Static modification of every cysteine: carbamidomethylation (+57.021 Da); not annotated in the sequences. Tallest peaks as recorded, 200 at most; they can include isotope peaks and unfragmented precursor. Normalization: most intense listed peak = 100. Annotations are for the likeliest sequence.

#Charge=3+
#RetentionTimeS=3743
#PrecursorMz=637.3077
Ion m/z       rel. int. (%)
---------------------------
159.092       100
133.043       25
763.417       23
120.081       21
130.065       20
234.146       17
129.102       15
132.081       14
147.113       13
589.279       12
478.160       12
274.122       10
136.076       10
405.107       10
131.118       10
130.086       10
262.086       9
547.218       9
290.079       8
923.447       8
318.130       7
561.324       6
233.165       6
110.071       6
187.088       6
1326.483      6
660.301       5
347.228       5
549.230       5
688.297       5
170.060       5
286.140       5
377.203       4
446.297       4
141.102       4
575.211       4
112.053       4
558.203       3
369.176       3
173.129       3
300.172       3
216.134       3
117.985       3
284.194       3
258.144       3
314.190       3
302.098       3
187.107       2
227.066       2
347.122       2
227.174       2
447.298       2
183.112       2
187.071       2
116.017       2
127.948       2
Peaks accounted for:
147.113 y1 +K
234.146 y2 +S
347.228 y3 +L
446.297 y4 +V
561.324 y5 +D
763.417 y7 +TT
923.447 y8 +C
274.122 b2 +LC
575.211 b5 +EDG
688.297 b6 +I
129.102 y1-H2O
130.086 y1-NH3
216.134 y2-H2O
547.218 a5
660.301 a6
227.174 int(IL)
262.086 int(CT)
284.194 int(GIL)
286.140 int(DGI)
290.079 int(CE)
300.172 int(LW)
302.098 int(EDG)
318.130 int(TTD)
405.107 int(CED)
478.160 int(CTTD)
133.043 immonium C(cam)
159.092 immonium W
447.298 y4 iso1
Assignment: LCEDGILWCTTDVLSK 99%
Elemental formula: C82H132N20O28S2
Precursor error: +2.7 ppm
Cleavages seen: 10 of 15
Precursor neutral mass: 1908.901 Da
Stretches of unproven order: L1-C2, E3-G5, L7-W8

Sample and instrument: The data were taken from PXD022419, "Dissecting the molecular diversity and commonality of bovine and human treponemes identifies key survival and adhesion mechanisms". Sample conditions: organism: Treponema pedis; material: cell pellet. Digestion protease: trypsin. Note that the instrument was Q Exactive.